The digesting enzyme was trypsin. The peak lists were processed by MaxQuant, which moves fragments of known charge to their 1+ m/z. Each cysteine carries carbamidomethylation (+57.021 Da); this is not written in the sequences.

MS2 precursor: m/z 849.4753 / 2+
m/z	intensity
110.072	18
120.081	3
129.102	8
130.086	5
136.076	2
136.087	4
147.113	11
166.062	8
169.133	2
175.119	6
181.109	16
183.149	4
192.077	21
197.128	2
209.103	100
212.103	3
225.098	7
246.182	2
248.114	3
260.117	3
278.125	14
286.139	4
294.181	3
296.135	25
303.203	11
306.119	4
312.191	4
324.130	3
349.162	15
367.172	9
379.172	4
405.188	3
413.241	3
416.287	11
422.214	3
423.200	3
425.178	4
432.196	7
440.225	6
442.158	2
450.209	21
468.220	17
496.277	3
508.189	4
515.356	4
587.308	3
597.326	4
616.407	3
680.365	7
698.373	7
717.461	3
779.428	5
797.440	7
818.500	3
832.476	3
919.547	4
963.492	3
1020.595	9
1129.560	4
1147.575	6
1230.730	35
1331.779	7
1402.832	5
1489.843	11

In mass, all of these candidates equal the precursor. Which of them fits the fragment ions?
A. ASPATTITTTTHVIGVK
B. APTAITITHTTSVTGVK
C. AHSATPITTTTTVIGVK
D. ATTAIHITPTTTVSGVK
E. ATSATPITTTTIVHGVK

The answer is C, AHSATPITTTTTVIGVK.

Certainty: 0.99
Fragment annotation: 209.103 b2; 1230.730 y12; 296.135 b3; 450.209 b5-H2O; 110.072 imm. H; 468.220 b5; 181.109 a2; 349.162 b4-H2O; 278.125 b3-H2O; 1489.843 y15; 303.203 y3; 416.287 y4; 147.113 y1; 367.172 b4; 1020.595 y10; 129.102 y1-H2O; 1331.779 y13; 225.098 internal-HS; 698.373 b14++; 440.225 a5; 130.086 y1-NH3; 919.547 y9; 515.356 y5; 312.191 internal-TPI; 294.181 internal-TPI-H2O; 616.407 y6; 413.241 internal-TPIT; 963.492 b10-H2O; 818.500 y8; 246.182 y2